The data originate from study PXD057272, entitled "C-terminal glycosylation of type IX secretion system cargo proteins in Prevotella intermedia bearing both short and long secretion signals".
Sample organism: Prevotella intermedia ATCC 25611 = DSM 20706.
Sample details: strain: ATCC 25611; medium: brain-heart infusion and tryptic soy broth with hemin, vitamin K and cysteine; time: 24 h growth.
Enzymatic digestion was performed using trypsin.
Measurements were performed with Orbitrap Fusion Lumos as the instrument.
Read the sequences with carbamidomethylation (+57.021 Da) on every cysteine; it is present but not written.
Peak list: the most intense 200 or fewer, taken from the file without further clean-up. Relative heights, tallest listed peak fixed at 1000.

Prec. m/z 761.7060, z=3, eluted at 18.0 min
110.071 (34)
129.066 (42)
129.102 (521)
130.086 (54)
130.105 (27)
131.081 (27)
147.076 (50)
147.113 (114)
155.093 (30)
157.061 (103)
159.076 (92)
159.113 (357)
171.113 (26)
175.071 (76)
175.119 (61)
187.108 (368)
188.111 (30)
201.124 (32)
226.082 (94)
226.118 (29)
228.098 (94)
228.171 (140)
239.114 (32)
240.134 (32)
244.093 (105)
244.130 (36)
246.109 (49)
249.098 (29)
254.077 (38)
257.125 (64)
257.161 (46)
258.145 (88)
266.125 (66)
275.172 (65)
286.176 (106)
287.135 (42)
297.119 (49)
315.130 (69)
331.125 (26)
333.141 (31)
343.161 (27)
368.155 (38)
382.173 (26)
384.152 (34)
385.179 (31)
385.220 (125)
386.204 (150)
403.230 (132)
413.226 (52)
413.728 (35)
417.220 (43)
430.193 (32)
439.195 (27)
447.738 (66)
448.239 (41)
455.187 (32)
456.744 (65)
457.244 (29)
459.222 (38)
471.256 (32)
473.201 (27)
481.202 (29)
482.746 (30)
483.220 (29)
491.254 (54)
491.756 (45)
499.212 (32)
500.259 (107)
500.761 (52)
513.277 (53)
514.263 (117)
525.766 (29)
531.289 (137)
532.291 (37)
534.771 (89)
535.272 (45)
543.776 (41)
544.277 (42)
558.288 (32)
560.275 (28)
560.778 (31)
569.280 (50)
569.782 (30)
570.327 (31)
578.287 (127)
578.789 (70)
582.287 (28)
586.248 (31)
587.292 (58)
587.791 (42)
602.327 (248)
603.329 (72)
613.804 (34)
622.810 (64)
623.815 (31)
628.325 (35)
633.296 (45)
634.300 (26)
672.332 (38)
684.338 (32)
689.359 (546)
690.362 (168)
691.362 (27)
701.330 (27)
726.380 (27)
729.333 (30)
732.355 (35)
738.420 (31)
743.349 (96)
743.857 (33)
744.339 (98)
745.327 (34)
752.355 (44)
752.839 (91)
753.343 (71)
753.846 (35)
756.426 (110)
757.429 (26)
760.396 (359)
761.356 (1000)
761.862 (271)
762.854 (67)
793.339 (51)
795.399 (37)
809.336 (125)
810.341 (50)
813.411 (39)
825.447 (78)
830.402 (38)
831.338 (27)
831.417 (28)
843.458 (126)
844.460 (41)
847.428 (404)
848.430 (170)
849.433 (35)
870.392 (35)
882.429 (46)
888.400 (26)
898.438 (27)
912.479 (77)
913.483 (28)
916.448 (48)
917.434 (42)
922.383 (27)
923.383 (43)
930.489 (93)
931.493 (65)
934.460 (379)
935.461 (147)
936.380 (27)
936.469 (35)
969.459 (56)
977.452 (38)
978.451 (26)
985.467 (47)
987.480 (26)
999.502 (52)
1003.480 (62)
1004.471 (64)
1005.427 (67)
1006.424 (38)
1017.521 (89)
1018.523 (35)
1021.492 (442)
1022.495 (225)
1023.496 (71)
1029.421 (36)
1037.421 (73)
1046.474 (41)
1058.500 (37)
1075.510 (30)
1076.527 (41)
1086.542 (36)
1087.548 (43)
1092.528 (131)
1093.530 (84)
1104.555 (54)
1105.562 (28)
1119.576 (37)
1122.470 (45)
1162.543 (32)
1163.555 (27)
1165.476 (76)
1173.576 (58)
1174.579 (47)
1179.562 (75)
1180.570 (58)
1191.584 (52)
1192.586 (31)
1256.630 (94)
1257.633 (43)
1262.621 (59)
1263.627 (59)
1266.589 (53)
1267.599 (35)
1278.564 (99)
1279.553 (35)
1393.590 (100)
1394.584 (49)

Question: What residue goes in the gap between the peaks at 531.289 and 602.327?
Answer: Peak-to-peak difference 71.038; matches alanine (A), residue mass 71.037.

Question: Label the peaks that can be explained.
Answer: 147.113: y1 +K | 275.172: y2 +Q | 403.230: y3 +Q | 531.289: y4 +Q | 602.327: y5 +A | 689.359: y6 +S | 847.428: y8 +SA | 934.460: y9 +S | 1021.492: y10 +S | 1092.528: y11 +A | 1179.562: y12 +S | 1266.589: y13 +S | 187.108: b2 +SV | 286.176: b3 +V | 756.426: b8 | 843.458: b9 +S | 930.489: b10 +S | 1017.521: b11 +S | 1104.555: b12 +S | 1191.584: b13 +S | 1262.621: b14 +A | 129.102: y1-H2O | 130.086: y1-NH3 | 257.161: y2-H2O | 258.145: y2-NH3 | 385.220: y3-H2O | 386.204: y3-NH3 | 513.277: y4-H2O | 514.263: y4-NH3 | 672.332: y6-NH3 | 830.402: y8-NH3 | 916.448: y9-H2O | 917.434: y9-NH3 | 459.222: y9-NH3^2 | 1003.480: y10-H2O | 1004.471: y10-NH3 | 1075.510: y11-NH3 | 1162.543: y12-NH3 | 738.420: b8-H2O | 825.447: b9-H2O | 413.226: b9-H2O^2 | 912.479: b10-H2O | 456.744: b10-H2O^2 | 500.259: b11-H2O^2 | 1086.542: b12-H2O | 543.776: b12-H2O^2 | 1173.576: b13-H2O | 587.292: b13-H2O^2 | 622.810: b14-H2O^2 | 159.113: a2 | 131.081: int GT-CO | 147.076: int SS-CO | 157.061: int SS-H2O | 159.076: int GT | 175.071: int SS | 228.098: int SGT-H2O | 228.171: int VK | 246.109: int SGT | 257.125: int QQ | 287.135: int SAQ | 333.141: int SGTS | 343.161: int PSGT | 430.193: int PSGTS | 130.105: y1-H2O iso1 | 188.111: b2 iso1 | 413.728: b9-H2O^2 iso1 | 457.244: b10-H2O^2 iso1 | 500.761: b11-H2O^2 iso1 | 532.291: y4 iso1 | 544.277: b12-H2O^2 iso1 | 587.791: b13-H2O^2 iso1 | 603.329: y5 iso1 | 690.362: y6 iso1 | 691.362: y6 iso2 | 757.429: b8 iso1 | 844.460: b9 iso1 | 848.430: y8 iso1 | 849.433: y8 iso2 | 913.483: b10-H2O iso1 | 931.493: b10 iso1 | 935.461: y9 iso1 | 936.469: y9 iso2 | 1018.523: b11 iso1 | 1022.495: y10 iso1 | 1023.496: y10 iso2 | 1087.548: b12-H2O iso1 | 1093.530: y11 iso1 | 1105.562: b12 iso1 | 1163.555: y12-NH3 iso1 | 1174.579: b13-H2O iso1 | 1180.570: y12 iso1 | 1192.586: b13 iso1 | 1263.627: b14 iso1 | 1267.599: y13 iso1

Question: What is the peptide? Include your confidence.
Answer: SVVKPSGTSSSSSASSSASAQQQK, 99%

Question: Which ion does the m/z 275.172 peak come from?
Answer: That peak, m/z 275.172, is y2: the last 2 residues (QK), charge 1+.